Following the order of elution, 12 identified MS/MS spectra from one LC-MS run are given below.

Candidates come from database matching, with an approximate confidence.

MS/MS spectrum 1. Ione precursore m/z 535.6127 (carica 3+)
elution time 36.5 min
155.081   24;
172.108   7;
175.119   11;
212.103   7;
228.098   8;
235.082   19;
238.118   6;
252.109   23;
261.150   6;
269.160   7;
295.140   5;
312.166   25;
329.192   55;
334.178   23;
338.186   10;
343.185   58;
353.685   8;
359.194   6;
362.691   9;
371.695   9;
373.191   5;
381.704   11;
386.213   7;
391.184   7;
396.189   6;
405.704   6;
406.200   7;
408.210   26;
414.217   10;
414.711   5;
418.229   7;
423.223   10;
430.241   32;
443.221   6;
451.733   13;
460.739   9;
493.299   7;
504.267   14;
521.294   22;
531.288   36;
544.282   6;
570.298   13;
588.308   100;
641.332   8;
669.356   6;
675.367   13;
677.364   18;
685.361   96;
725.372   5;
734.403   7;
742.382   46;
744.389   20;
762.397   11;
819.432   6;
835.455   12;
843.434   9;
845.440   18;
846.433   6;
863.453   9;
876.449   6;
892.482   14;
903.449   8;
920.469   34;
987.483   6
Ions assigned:
175.119 y1 +R
329.192 y3 +PG
430.241 y4 +T
531.288 y5 +T
588.308 y6 +G
685.361 y7 +P
343.185 y7(2+)
742.382 y8 +G
371.695 y8(2+)
843.434 y9 +T
987.483 y11 +GS
677.364 y14(2+) +RLP
252.109 b2 +NH
408.210 b3 +R
521.294 b4 +L
261.150 b4(2+)
675.367 b6 +PG
338.186 b6(2+)
762.397 b7 +S
381.704 b7(2+)
863.453 b8 +T
920.469 b9 +G
460.739 b9(2+)
312.166 y3-17
570.298 y6-18
334.178 y7-18(2+)
362.691 y8-18(2+)
235.082 b2-17
391.184 b3-17
504.267 b4-17
744.389 b7-18
373.191 b7-17(2+)
845.440 b8-18
423.223 b8-18(2+)
903.449 b9-17
451.733 b9-18(2+)
493.299 a4
734.403 a7
835.455 a8
155.081 int. PG
212.103 int. GPG
Match: NHRLPGSTGPGTTPGR
Match probability: 99%
Intensity explained: 85%

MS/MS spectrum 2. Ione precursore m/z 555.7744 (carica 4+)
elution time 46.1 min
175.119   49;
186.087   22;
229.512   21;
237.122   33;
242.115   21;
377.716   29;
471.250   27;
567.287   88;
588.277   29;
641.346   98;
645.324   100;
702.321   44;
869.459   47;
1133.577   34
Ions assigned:
175.119 y1 +R
641.346 y5
377.716 y6(2+) +I
869.459 y7 +D
1133.577 y9 +TY
567.287 y9(2+)
645.324 y11(2+) +GV
588.277 b6
702.321 b8 +GG
242.115 b5-18(2+)
186.087 int. GQ
Match: GTRGESGGQTGVTYDISNKHR
Match probability: 90%
Intensity explained: 87%

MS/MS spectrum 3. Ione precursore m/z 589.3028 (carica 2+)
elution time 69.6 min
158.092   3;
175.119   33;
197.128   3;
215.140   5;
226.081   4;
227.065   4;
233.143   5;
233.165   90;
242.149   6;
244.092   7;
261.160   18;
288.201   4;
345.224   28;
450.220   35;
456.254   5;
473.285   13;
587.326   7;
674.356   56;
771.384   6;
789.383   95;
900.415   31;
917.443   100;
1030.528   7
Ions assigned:
175.119 y1 +R
288.201 y2 +I
345.224 y3 +G
473.285 y4 +Q
587.326 y5 +N
674.356 y6 +S
789.383 y7 +D
917.443 y8 +Q
1030.528 y9 +L
261.160 b2 +FL
158.092 y1-17
456.254 y4-17
900.415 y8-17
450.220 y8-18(2+)
233.165 a2
242.149 int. LQ
244.092 int. QD
Match: FLQDSNQGIR
Match probability: 99%
Intensity explained: 95%

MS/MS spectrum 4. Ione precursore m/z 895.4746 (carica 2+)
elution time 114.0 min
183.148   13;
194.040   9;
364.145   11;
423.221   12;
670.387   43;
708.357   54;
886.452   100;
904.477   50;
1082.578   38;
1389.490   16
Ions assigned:
423.221 y3 +FEK
708.357 y6 +PTS
904.477 y8 +PV
670.387 b6
886.452 b8 +TD
1082.578 b10 +PV
Match: VRVTVDTDPVPTSFEK
Match probability: 90%
Intensity explained: 86%

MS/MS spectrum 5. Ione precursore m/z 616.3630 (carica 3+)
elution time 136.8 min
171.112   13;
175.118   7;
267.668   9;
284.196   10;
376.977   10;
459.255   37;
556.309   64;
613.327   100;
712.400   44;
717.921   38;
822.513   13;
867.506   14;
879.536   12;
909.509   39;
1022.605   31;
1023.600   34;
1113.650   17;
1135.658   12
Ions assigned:
459.255 y5
556.309 y6 +P
613.327 y7 +G
712.400 y8 +V
717.921 y15(2+)
867.506 y18(2+) +GLE
171.112 b2 +LG
284.196 b3 +L
909.509 b9
1022.605 b10 +L
1023.600 b10 13C
Match: LGLEPSRGVLLVGPPGTGK
Match probability: 99%
Intensity explained: 84%

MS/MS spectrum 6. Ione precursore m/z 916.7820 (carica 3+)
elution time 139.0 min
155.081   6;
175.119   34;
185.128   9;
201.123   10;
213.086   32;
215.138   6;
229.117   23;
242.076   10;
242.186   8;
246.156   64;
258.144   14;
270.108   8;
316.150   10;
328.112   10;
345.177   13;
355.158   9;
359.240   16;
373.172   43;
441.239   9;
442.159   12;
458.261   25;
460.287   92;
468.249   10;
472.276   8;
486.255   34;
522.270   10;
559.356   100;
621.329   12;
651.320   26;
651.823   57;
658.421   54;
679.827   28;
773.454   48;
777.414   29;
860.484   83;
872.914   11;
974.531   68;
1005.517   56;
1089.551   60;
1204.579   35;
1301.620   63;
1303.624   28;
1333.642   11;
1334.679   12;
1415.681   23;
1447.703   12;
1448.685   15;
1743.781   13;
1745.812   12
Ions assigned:
175.119 y1 +R
246.156 y2 +A
359.240 y3 +I
460.287 y4 +T
559.356 y5 +V
658.421 y6 +V
773.454 y7 +D
860.484 y8 +S
974.531 y9 +N
1089.551 y10 +D
1204.579 y11 +D
1301.620 y12 +P
651.320 y12(2+)
679.827 y13(2+) +G
1415.681 y14 +G
229.117 b2 +ID
316.150 b3 +S
373.172 b4 +G
486.255 b5 +L
1005.517 b9
1447.703 b15
355.158 b4-18
468.249 b5-18
201.123 a2
345.177 a4
458.261 a5
155.081 int. GP
185.128 int. IA
213.086 int. DP
215.138 int. TI
242.186 int. LK
258.144 int. SGL
270.108 int. GPD
328.112 int. PDD
442.159 int. PDDN
Match: IDSGLLKYDPSGSGGPDDNSDVVTIAR
Match probability: 99%
Intensity explained: 83%

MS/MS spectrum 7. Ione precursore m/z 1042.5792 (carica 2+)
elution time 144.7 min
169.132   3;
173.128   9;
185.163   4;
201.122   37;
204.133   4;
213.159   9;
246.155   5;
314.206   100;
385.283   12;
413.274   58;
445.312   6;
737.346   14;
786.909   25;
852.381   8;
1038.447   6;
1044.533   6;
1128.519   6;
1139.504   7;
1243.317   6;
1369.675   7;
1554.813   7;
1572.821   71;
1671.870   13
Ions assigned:
204.133 y2 +GK
445.312 y4 +LK
1572.821 y15
786.909 y15(2+)
1671.870 y16 +V
201.122 b2 +SI
314.206 b3 +L
413.274 b4 +V
1554.813 y15-18
173.128 a2
185.163 int. LV-28
213.159 int. LV
Match: SILVVPGDSTVQSIQDLKGK
Match probability: 90%
Intensity explained: 81%

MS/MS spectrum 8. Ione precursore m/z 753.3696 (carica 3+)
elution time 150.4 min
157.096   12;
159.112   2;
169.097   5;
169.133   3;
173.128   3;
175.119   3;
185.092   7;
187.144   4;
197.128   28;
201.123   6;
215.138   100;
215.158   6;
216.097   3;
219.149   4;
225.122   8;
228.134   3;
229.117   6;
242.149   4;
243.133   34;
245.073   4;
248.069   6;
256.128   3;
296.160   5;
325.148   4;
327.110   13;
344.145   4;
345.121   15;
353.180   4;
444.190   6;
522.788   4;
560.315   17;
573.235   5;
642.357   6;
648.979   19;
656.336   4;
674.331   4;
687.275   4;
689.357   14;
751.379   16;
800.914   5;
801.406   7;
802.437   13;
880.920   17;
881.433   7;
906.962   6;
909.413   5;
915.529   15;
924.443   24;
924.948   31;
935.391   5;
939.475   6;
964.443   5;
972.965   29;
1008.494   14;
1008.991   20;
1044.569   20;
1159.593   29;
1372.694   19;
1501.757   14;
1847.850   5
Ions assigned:
560.315 y4
689.357 y5 +E
802.437 y6 +I
915.529 y7 +L
1044.569 y8 +E
522.788 y8(2+)
1159.593 y9 +D
1372.694 y11 +NV
1501.757 y12 +E
751.379 y12(2+)
800.914 y13(2+) +V
880.920 y14(2+) +C[+57.0215]
1847.850 y15 +S
924.443 y15(2+)
972.965 y16(2+) +P
648.979 y16(3+)
1008.494 y17(2+) +A
243.133 b2 +EI
964.443 y16-17(2+)
225.122 b2-18
296.160 b3-18
215.138 a2
157.096 int. PS-28
169.097 int. AP
185.092 int. PS
201.123 int. VE-28
229.117 int. VE
248.069 int. SC[+57.0215]
256.128 int. APS
327.110 int. PSC[+57.0215]-18
344.145 int. VDE
345.121 int. PSC[+57.0215]
444.190 int. PSC[+57.0215]V
573.235 int. PSC[+57.0215]VE
687.275 int. PSC[+57.0215]VEN
924.948 y15(2+) 13C
1008.991 y17(2+) 13C
Match: EIAPSC[+57.0215]VENVDELIERQEK
Match probability: 99%
Intensity explained: 82%

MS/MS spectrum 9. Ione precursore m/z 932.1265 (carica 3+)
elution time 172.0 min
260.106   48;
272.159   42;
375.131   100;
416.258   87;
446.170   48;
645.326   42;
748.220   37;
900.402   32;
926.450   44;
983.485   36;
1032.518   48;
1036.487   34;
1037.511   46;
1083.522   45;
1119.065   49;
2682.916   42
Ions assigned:
416.258 y4
645.326 y6 +ND
1036.487 y9 +YLD
926.450 y17(2+)
1032.518 y19(2+) +VI
260.106 b2 +MQ
375.131 b3 +D
446.170 b4 +A
272.159 int. TAV
Match: MQDAITAVINSSDVQGKYLDNDALGR
Match probability: 90%
Intensity explained: 63%

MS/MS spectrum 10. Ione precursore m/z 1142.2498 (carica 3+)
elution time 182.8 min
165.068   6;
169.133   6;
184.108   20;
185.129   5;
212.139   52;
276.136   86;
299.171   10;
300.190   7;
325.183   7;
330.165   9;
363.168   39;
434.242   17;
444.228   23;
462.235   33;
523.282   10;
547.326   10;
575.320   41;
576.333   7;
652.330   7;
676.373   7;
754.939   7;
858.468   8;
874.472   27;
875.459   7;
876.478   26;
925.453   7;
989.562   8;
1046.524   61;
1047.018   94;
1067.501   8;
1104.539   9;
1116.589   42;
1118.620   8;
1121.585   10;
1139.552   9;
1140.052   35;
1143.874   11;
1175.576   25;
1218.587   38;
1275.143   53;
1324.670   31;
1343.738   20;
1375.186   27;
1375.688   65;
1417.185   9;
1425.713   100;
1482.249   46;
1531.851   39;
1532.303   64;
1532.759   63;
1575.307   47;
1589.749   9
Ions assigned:
874.472 y8
1116.589 y10 +LE
1589.749 y15
1046.524 y20(2+)
1139.552 y22(2+) +AD
1275.143 y25(2+) +VTA
1324.670 y26(2+) +V
1375.186 y27(2+) +T
1425.713 y28(2+) +T
1482.249 y29(2+) +I
1575.307 y31(2+) +SV
276.136 b2 +M[+15.9949]K
363.168 b3 +S
462.235 b4 +V
575.320 b5 +I
676.373 b6 +T
876.478 b8 +TV
1417.185 y28-17(2+)
212.139 b2-64
299.171 b3-64
444.228 b4-18
858.468 b8-18
434.242 a4
547.326 a5
300.190 int. SVI
330.165 int. LES
1047.018 y20(2+) 13C
1375.688 y27(2+) 13C
Match: M[+15.9949]KSVITTVVTAADAAGRFPSSSDLESVQGSIQR
Match probability: 90%
Intensity explained: 70%

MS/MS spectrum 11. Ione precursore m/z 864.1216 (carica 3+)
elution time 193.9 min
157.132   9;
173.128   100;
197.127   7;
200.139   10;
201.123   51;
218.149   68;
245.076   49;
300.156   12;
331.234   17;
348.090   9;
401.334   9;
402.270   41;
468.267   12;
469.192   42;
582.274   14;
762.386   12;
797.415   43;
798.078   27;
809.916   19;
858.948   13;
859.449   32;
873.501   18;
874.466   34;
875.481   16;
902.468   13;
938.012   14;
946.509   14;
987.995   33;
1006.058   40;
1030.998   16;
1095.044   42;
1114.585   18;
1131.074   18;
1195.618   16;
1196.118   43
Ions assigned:
218.149 y2 +AK
331.234 y3 +I
402.270 y4 +A
874.466 y9
1006.058 y18(2+)
1195.618 y21(2+) +YTD
797.415 y21(3+)
201.123 b2 +SL
858.948 b14(2+)
902.468 b15(2+) +S
987.995 b17(2+) +NG
1095.044 b19(2+) +VD
200.139 y2-18
173.128 a2
300.156 int. DAI
1196.118 y21(2+) 13C
Match: SLYTDHEIFLRELVSNGVDAIAK
Match probability: 90%
Intensity explained: 62%

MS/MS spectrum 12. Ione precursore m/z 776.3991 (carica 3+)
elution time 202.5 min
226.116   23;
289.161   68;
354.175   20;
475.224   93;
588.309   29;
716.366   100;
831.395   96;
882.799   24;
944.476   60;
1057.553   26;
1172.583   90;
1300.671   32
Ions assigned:
289.161 y3 +GGR
475.224 y5 +GE
588.309 y6 +L
716.366 y7 +Q
831.395 y8 +D
944.476 y9 +L
1057.553 y10 +L
1172.583 y11 +D
1300.671 y12 +K
354.175 b3-18
Match: ENKNLADEIKDLLDQLGEGGR
Match probability: 90%
Intensity explained: 93%

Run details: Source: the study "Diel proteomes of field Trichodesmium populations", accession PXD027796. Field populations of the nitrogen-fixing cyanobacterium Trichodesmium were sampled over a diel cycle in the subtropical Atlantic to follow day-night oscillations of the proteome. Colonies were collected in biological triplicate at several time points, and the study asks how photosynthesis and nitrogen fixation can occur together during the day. Hand-picked colonies rinsed in filtered seawater, collected on 0.2 µm filters and flash frozen; SDS protein extraction, tube-gel trypsin digestion; 4 h C18 nanoLC gradient on a Q Exactive HF, MS1 m/z 380-1280, data-dependent acquisition. The sample: organism: Trichodesmium; material: colonies of mixed morphology; setting: open ocean surface, subtropical Atlantic; extract: SDS protein extract, tryptic digest. Cleavage enzyme: trypsin. Source instrument: Q Exactive HF.